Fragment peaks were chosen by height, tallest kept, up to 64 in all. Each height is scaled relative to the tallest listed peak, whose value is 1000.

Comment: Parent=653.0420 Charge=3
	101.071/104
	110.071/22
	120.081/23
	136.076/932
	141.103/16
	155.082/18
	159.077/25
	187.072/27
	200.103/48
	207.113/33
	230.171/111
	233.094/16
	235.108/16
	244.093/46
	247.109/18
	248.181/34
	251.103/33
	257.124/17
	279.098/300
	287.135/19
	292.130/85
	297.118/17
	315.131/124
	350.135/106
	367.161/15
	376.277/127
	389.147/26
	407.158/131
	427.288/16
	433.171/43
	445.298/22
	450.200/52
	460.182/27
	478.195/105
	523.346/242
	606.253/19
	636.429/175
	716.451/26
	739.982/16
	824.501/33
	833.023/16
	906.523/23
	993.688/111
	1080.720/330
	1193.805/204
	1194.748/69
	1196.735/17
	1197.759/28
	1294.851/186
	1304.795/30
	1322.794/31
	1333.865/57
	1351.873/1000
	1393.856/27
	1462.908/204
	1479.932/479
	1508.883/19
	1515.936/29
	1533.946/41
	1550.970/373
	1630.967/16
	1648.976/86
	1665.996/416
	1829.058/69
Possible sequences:
1. GAYDAQGTLSK(tmt)IFK(tmt), 99%
Calculated monoisotopic mass: 1956.1086 Da; Precursor error: -2.3 ppm; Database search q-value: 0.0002; Order not fixed by the main ion series: G1-A2
Fragment annotation:
101.071 → a2
120.081 → F immonium
136.076 → Y immonium
159.077 → int(GT)
187.072 → int(DA)
200.103 → int(AQ)
207.113 → int(AY-CO)
230.171 → cleaved tag
235.108 → int(AY)
251.103 → int(YD-CO)
257.124 → int(AQG)
279.098 → int(YD)
287.135 → int(QGT)
292.130 → b3
315.131 → int(DAQ)
350.135 → int(AYD)
376.277 → y1
389.147 → b4-H2O
407.158 → b4
427.288 → int(SK(tmt)-H2O)
445.298 → int(SK(tmt))
450.200 → a5
460.182 → b5-H2O
478.195 → b5
523.346 → y2
606.253 → b6
636.429 → y3
824.501 → y11-H2O++
906.523 → y12-NH3++
993.688 → y4
1080.720 → y5
1193.805 → y6
1294.851 → y7
1333.865 → y8-H2O
1351.873 → y8
1462.908 → y9-NH3
1479.932 → y9
1533.946 → y10-NH3
1550.970 → y10
1648.976 → y11-NH3
1665.996 → y11
1829.058 → y12

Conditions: Derived from Mus musculus. Conditions of this sample: material: brain myelin; mixed conditions: wild type and FA2H knockout at 6, 13 and 17 months. Digest: trypsin. Recorded on LTQ Orbitrap Velos. The peak lists were processed by MaxQuant, which moves fragments of known charge to their 1+ m/z.